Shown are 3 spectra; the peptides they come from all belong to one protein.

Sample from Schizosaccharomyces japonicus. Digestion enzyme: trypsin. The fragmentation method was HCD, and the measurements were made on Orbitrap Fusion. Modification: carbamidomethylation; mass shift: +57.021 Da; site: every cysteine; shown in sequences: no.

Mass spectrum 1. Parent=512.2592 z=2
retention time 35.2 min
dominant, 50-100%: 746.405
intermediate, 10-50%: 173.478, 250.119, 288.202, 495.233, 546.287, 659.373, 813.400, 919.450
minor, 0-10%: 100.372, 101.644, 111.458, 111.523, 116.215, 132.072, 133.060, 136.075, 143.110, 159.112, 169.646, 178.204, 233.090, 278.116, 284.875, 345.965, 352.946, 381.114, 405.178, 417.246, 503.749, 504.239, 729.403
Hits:
1. NYSLEELR (0.99)
Peaks accounted for:
136.08: immonium Y
250.12: a2
278.12: b2
288.20: y2
417.25: y3
503.75: precursor-NH3(2+)
546.29: y4
659.37: y5
746.41: y6

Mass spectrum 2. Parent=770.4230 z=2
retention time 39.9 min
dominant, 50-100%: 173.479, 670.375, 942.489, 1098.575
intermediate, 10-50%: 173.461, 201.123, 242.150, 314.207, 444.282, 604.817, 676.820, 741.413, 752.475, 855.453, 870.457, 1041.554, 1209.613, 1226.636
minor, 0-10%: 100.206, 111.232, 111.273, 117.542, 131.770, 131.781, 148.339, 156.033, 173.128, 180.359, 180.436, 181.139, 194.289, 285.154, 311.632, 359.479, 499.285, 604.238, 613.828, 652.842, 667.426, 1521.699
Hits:
1. SLLQGVSNAPEPSLK (0.99)
Peaks accounted for:
173.13: a2
201.12: b2
242.15: internal-LQ
285.15: internal-QGV
314.21: b3
444.28: y4
499.29: b5
604.82: y12-H2O(2+)
613.83: y12(2+)
670.38: y6
741.41: y7
855.45: y8
870.46: b9
942.49: y9
1041.55: y10
1098.58: y11
1209.61: y12-NH3
1226.64: y12

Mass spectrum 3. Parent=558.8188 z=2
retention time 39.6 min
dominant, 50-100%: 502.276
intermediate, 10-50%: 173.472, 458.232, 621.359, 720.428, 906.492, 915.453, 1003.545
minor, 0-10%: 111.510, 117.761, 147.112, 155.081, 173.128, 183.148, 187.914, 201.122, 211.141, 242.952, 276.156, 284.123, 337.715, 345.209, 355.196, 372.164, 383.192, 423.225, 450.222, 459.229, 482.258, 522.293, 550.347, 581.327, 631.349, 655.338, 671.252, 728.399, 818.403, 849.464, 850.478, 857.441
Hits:
1. IPGEVVVFEK (0.99)
Peaks accounted for:
147.11: y1
155.08: internal-PG
183.15: a2
211.14: b2
276.16: y2
284.12: internal-PGE
383.19: internal-PGEV
423.23: y3
482.26: internal-PGEVV
502.28: y9(2+)
522.29: y4
581.33: internal-PGEVVV
621.36: y5
720.43: y6
849.46: y7
906.49: y8
1003.55: y9

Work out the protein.
Nucleoporin Nup189 (nup189, B6K3V7).